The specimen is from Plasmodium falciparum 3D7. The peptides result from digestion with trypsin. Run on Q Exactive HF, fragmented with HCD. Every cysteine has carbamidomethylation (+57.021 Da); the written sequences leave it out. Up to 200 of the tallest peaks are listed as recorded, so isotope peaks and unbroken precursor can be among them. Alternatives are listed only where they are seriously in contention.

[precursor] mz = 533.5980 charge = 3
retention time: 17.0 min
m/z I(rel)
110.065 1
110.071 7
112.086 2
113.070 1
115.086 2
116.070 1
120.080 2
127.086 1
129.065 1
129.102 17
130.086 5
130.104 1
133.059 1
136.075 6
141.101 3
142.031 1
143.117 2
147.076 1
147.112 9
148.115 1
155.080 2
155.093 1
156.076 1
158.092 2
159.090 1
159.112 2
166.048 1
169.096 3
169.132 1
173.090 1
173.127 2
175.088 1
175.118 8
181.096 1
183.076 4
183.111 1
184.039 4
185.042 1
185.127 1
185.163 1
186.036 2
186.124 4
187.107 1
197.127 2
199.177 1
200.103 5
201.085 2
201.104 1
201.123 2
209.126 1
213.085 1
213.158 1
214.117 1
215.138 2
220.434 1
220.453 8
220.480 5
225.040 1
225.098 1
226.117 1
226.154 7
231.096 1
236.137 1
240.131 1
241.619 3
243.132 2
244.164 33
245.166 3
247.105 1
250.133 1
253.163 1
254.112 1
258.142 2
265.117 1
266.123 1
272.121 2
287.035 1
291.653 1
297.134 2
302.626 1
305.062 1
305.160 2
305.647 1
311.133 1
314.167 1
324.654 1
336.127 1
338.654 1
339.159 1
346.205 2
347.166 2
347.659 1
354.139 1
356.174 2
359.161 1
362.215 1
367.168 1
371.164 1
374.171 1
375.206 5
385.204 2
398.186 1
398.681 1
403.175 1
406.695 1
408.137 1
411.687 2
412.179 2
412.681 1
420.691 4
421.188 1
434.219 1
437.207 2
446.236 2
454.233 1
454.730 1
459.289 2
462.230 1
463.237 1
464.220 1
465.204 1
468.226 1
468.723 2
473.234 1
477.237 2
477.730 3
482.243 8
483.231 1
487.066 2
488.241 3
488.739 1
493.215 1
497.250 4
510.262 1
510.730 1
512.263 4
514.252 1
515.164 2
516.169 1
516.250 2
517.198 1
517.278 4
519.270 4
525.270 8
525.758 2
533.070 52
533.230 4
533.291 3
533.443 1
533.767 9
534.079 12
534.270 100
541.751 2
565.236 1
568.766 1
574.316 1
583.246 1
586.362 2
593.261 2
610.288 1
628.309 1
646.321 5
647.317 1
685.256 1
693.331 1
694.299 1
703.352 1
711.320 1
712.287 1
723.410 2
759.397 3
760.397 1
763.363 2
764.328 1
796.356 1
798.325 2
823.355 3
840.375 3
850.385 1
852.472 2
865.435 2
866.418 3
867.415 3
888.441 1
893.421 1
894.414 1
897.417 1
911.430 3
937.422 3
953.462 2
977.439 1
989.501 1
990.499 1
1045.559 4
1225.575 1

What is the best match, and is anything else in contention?
#1 KTDHQTEIEAAMPK (prob. 99%)

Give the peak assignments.
110.071 → imm. H
129.102 → y1-H2O+
130.086 → y1-NH3+
130.104 → y1-H2O+ isotope
147.112 → y1+
148.115 → y1+ isotope
173.090 → b3++
226.154 → y2-H2O+
241.619 → b4++
244.164 → y2+
245.166 → y2+ isotope
254.112 → internal EAA-H2O
272.121 → internal EAA
297.134 → b5-NH3++
305.647 → b5++
314.167 → internal IEA
336.127 → internal TDH-H2O
347.166 → b6-H2O++
347.659 → b6-NH3++
354.139 → internal TDH
356.174 → b6++
367.168 → internal HQT
375.206 → y3+
385.204 → internal IEAA
411.687 → b7-H2O++
412.179 → b7-NH3++
412.681 → b7-NH3++ isotope
420.691 → b7++
446.236 → y4+
464.220 → b4-H2O+
465.204 → b4-NH3+
468.226 → b8-H2O++
468.723 → b8-NH3++
477.237 → b8++
482.243 → b4+
517.278 → y5+
541.751 → b9++
568.766 → b10-NH3++
593.261 → b5-NH3+
610.288 → b5+
628.309 → y6-H2O+
646.321 → y6+
693.331 → b6-H2O+
694.299 → b6-NH3+
759.397 → y7+
760.397 → y7+ isotope
823.355 → b7-NH3+
840.375 → b7+
888.441 → y8+
953.462 → b8+
989.501 → y9+
990.499 → y9+ isotope

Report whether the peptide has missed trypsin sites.
1 left uncut: after K1.

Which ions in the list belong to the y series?
y1, y2, y3, y4, y5, y6, y7, y8 and y9.